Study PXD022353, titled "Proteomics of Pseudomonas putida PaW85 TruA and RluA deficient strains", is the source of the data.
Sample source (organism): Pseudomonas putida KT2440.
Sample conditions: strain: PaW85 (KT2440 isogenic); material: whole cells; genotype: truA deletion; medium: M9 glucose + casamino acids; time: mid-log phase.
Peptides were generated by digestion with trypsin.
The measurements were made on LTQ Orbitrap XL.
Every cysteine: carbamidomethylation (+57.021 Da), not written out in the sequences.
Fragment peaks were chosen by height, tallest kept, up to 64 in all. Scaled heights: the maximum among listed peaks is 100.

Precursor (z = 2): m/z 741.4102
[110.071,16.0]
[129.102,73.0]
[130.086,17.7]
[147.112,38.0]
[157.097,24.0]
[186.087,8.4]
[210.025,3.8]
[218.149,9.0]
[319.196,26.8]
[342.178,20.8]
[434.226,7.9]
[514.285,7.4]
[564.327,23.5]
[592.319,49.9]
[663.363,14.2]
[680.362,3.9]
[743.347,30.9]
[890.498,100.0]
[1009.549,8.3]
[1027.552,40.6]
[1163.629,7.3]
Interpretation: GVGQIHPIFVDTAK, probability 0.98
Mods: none
Formula: C68H108N18O19
Mass error: +1.4 ppm
Share of listed intensity explained: 93%
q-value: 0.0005
Organism: Pseudomonas putida
Observed mass: 1480.806 Da
Residues the ladder does not order: G1-V2, G3-Q4, P7-I8, F9-V10
Ions assigned: {"y(8)": 890.498, "a(2)": 129.102, "b(6)": 592.319, "y(9)": 1027.552, "y(1)": 147.112, "y(3)": 319.196, "b(2)": 157.097, "a(6)": 564.327, "b(4)": 342.178, "y(1)-NH3": 130.086, "immonium H": 110.071, "y(12)²⁺": 663.363, "y(2)": 218.149, "internal GQ": 186.087, "y(9)-H2O": 1009.549, "y(4)": 434.226, "y(9)²⁺": 514.285, "b(11)": 1163.629, "y(6)": 680.362}